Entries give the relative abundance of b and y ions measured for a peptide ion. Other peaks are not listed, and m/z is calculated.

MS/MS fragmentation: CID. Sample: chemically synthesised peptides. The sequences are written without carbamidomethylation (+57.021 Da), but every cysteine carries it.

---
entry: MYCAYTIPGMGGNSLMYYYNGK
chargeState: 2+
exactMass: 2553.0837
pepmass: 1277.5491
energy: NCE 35
mz_values: [1651.72, 1366.61, 1764.81, 903.37, 1865.86, 1188.49, 807.37, 938.41, 1747.73, 1910.79, 1554.67, 790.29, 644.30, 1616.69, 1309.59, 689.24, 481.24, 1245.51, 1497.65, 455.14, 1138.52, 1130.50, 1252.57, 1051.49, 526.18, 1416.57, 749.33, 1057.45, 1503.61, 1302.53, 1000.43, 1212.03, 933.43, 882.91, 826.37, 777.84, 655.30]
intensity_values: [100, 8, 6, 5, 4, 3, 2, 2, 2, 2, 2, 2, 2, 1, 1, 1, 1, 1, 1, 1, 1, 1, 1, 1, 1, 1, 1, 1, 1, 1, 1, 1, 1, 1, 1, 1, 1]
assignment: ["y15", "y12", "y16", "b7", "y17", "b10", "y6", "y7", "b16", "b17", "y14", "b6", "y5", "b15", "y11", "b5", "y4", "b11", "y13", "b3", "y9", "y20 2+", "y10", "y8", "b4", "b13", "y13 2+", "b9", "b14", "b12", "b8", "y21 2+", "y17 2+", "y16 2+", "y15 2+", "y14 2+", "y11 2+"]

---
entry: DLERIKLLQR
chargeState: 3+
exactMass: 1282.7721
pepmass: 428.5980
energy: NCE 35
mz_values: [528.34, 529.35, 416.26, 463.82, 303.18, 434.77, 755.44, 627.35, 514.26, 265.18, 229.12, 175.12, 584.88, 329.22, 385.77, 491.31, 657.44, 358.16, 208.63, 770.52, 868.53, 257.63, 314.18, 555.34, 981.61, 152.09]
intensity_values: [100, 76, 42, 27, 21, 15, 13, 13, 8, 8, 8, 5, 5, 5, 4, 4, 4, 1, 1, 1, 1, 1, 1, 1, 1, 1]
assignment: ["y8 2+", "y4", "y3", "y7 2+", "y2", "b7 2+", "b6", "b5", "b4", "y4 2+", "b2", "y1", "y9 2+", "y5 2+", "y6 2+", "b8 2+", "y5", "b3", "y3 2+", "y6", "b7", "b4 2+", "b5 2+", "b9 2+", "b8", "y2 2+"]

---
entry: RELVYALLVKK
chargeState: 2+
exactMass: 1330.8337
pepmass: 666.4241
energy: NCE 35
mz_values: [1057.64, 958.57, 845.49, 1185.74, 732.40, 275.21, 423.25, 374.28, 479.79, 487.36, 498.30, 366.71, 1175.74, 600.44, 834.54, 593.37, 529.32, 1046.70, 933.61, 588.37, 671.48, 399.24, 286.15, 661.37, 331.19, 467.31, 336.24]
intensity_values: [100, 64, 46, 29, 18, 10, 8, 6, 6, 4, 4, 3, 3, 3, 2, 2, 2, 2, 1, 1, 1, 1, 1, 1, 1, 1, 1]
assignment: ["b9", "b8", "b7", "b10", "b6", "y2", "b7 2+", "y3", "b8 2+", "y4", "b4", "b6 2+", "y10", "y5", "y7", "b10 2+", "b9 2+", "y9", "y8", "y10 2+", "y6", "b3", "b2", "b5", "b5 2+", "y8 2+", "y6 2+"]

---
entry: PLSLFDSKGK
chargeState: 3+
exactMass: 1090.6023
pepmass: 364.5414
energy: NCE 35
mz_values: [441.24, 210.13, 497.78, 673.36, 534.29, 411.26, 341.18, 419.26, 681.36, 211.14, 473.26, 332.23, 147.11, 204.13, 267.65, 397.72, 298.18, 558.33, 794.44, 881.47, 760.39]
intensity_values: [100, 87, 35, 25, 22, 16, 16, 15, 13, 12, 12, 10, 9, 9, 9, 8, 5, 5, 1, 1, 1]
assignment: ["y8 2+", "y4 2+", "y9 2+", "b6", "y5", "b4", "y6 2+", "y4", "y6", "b2", "b9 2+", "y3", "y1", "y2", "y5 2+", "y7 2+", "b3", "b5", "y7", "y8", "b7"]

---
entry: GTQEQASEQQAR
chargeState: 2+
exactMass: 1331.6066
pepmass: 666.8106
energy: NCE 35
mz_values: [631.32, 789.38, 718.35, 587.78, 638.30, 615.27, 502.27, 702.31, 374.21, 917.44, 959.41, 544.24, 1158.50, 831.35, 416.18, 1046.49, 1087.47]
intensity_values: [100, 59, 40, 37, 31, 30, 24, 18, 17, 17, 16, 16, 11, 10, 9, 6, 4]
assignment: ["y5", "y7", "y6", "y10 2+", "y11 2+", "b6", "y4", "b7", "y3", "y8", "b9", "b5", "b11", "b8", "b4", "y9", "b10"]

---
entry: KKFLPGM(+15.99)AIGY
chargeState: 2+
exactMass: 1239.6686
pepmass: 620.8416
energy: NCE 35
mz_values: [724.33, 517.35, 501.79, 530.30, 1002.58, 889.50, 257.20, 445.25, 239.10, 837.42, 671.42, 1059.60, 404.27, 818.46, 570.26, 1112.58, 352.19, 182.08, 984.49, 423.22, 614.40, 627.28, 336.22]
intensity_values: [100, 94, 59, 31, 13, 12, 11, 10, 10, 10, 10, 7, 6, 6, 6, 5, 5, 4, 4, 3, 3, 1, 1]
assignment: ["y7", "b4", "b9 2+", "b10 2+", "b9", "b8", "b2", "b8 2+", "y2", "y8", "b6", "b10", "b3", "b7", "y5", "y10", "y3", "y1", "y9", "y4", "b5", "y6", "b6 2+"]

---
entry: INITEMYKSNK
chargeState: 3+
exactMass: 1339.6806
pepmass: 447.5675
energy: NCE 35
mz_values: [614.31, 557.28, 500.74, 228.13, 385.70, 341.22, 442.27, 348.19, 450.22, 639.35, 597.79, 571.31, 770.39, 320.18, 899.43, 476.28, 1000.48, 540.77, 147.11, 238.65, 261.16, 131.08, 702.35, 497.26, 865.41, 993.51, 1080.54]
intensity_values: [100, 99, 35, 24, 5, 4, 2, 2, 2, 1, 1, 1, 1, 1, 1, 1, 1, 1, 1, 1, 1, 1, 1, 1, 1, 1, 1]
assignment: ["y10 2+", "y9 2+", "y8 2+", "b2", "y6 2+", "b3", "b4", "y3", "y7 2+", "y5", "b10 2+", "b5", "y6", "y5 2+", "y7", "y4", "y8", "b9 2+", "y1", "y4 2+", "y2", "y2 2+", "b6", "b8 2+", "b7", "b8", "b9"]

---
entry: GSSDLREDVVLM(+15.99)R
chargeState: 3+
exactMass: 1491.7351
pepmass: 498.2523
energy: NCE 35
mz_values: [480.23, 534.31, 435.24, 674.85, 529.76, 267.66, 631.33, 573.82, 322.15, 959.44, 586.30, 517.28, 633.38, 430.69, 347.12, 860.37, 659.82, 218.12, 317.19, 460.20, 616.30, 439.23, 1058.51, 145.06, 748.40, 175.12, 745.35, 374.70, 877.44, 308.66, 373.18, 232.09, 718.36]
intensity_values: [100, 77, 77, 68, 35, 28, 23, 19, 17, 17, 15, 12, 10, 9, 6, 6, 6, 5, 5, 5, 3, 3, 2, 2, 2, 2, 2, 2, 1, 1, 1, 1, 1]
assignment: ["b9 2+", "y4", "y3", "y11 2+", "b10 2+", "y4 2+", "y10 2+", "y9 2+", "y2", "b9", "b11 2+", "y8 2+", "y5", "b8 2+", "b4", "b8", "b12 2+", "y3 2+", "y5 2+", "b5", "b6", "y7 2+", "b10", "b2", "y6", "y1", "b7", "y6 2+", "y7", "b6 2+", "b7 2+", "b3", "y12 2+"]

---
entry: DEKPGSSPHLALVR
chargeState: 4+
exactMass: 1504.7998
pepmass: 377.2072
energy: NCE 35
mz_values: [421.25, 403.26, 458.31, 567.32, 464.26, 446.77, 350.17, 490.29, 468.21, 298.18, 245.08, 527.25, 387.27, 312.48, 307.64, 286.20, 346.20, 571.39, 175.12, 274.19, 351.16, 327.19, 518.80, 187.09, 470.22, 264.13, 269.17, 560.28, 399.69, 411.55, 614.28, 616.82, 137.60, 666.35, 194.14, 701.31, 631.37, 708.45]
intensity_values: [100, 44, 34, 18, 15, 15, 13, 13, 12, 11, 11, 8, 8, 7, 7, 6, 6, 5, 5, 5, 4, 4, 3, 3, 3, 3, 2, 2, 2, 1, 1, 1, 1, 1, 1, 1, 1, 1]
assignment: ["y12 3+", "y7 2+", "y4", "y11 2+", "y13 3+", "y8 2+", "b10 3+", "y9 2+", "b9 2+", "y8 3+", "b2", "b5", "y3", "b9 3+", "b6 2+", "y5 2+", "y10 3+", "y5", "y1", "y2", "b7 2+", "y9 3+", "y10 2+", "b3 2+", "b4", "b5 2+", "y7 3+", "b11 2+", "b8 2+", "b12 3+", "b6", "b12 2+", "y2 2+", "b13 2+", "y3 2+", "b7", "y12 2+", "y6"]

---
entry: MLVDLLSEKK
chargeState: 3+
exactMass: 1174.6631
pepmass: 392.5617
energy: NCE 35
mz_values: [466.28, 522.82, 245.13, 359.23, 491.28, 416.74, 572.31, 275.21, 246.14, 459.23, 344.20, 302.69, 147.11, 138.11, 832.48, 604.37, 717.45, 404.25, 685.40, 901.47, 515.29, 772.43, 202.63]
intensity_values: [100, 56, 16, 10, 8, 6, 5, 4, 4, 4, 2, 2, 1, 1, 1, 1, 1, 1, 1, 1, 1, 1, 1]
assignment: ["y8 2+", "y9 2+", "b2", "y6 2+", "y4", "y7 2+", "b5", "y2", "y4 2+", "b4", "b3", "y5 2+", "y1", "y2 2+", "y7", "y5", "y6", "y3", "b6", "b8", "b9 2+", "b7", "y3 2+"]